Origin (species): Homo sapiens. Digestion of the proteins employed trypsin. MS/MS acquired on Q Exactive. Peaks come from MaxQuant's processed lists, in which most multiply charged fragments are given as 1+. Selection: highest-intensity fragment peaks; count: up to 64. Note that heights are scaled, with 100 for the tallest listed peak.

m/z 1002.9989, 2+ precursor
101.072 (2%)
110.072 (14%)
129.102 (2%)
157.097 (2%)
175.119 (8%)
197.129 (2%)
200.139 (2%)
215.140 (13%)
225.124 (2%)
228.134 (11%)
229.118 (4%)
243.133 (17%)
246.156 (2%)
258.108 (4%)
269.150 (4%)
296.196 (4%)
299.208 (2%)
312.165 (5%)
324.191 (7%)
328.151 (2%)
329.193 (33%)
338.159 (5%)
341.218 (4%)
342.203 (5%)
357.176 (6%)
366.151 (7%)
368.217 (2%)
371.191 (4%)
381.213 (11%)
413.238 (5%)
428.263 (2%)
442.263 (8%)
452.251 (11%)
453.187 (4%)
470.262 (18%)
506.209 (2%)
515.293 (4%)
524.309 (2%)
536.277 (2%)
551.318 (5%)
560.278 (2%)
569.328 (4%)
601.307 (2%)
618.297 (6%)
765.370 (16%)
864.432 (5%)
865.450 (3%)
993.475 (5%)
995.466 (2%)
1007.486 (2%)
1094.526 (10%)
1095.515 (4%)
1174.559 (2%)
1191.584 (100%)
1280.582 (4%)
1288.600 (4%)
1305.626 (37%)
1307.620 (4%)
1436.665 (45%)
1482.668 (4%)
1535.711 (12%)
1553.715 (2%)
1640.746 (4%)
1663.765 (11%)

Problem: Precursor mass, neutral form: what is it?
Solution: By the relation M = (m/z − 1.00728) × 2, M is 2003.983 Da.

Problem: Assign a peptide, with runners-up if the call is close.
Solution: ELVGAVMNPTEVFCSVPGR
Confidence in the match: 0.99

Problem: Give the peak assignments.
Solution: 129.10 internal-VG-CO; 157.10 internal-VG; 175.12 y1; 197.13 internal-VP; 215.14 a2; 225.12 b2-H2O; 228.13 internal-VGA; 229.12 internal-EV; 243.13 b2; 312.17 y3-NH3; 324.19 b3-H2O; 328.15 internal-PTE; 329.19 y3; 341.22 internal-LVGA; 342.20 b3; 381.21 b4-H2O; 428.26 y4; 442.26 a5; 452.25 b5-H2O; 470.26 b5; 515.29 y5; 551.32 b6-H2O; 569.33 b6; 618.30 y6; 765.37 y7; 864.43 y8; 993.48 y9; 1094.53 y10; 1174.56 y11-NH3; 1191.58 y11; 1288.60 y12-NH3; 1305.63 y12; 1436.67 y13; 1535.71 y14

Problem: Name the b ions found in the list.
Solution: b2, b3, b5 and b6.

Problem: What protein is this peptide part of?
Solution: Transcription factor AP-2 gamma (TFAP2C, Q92754), residues 212 to 230.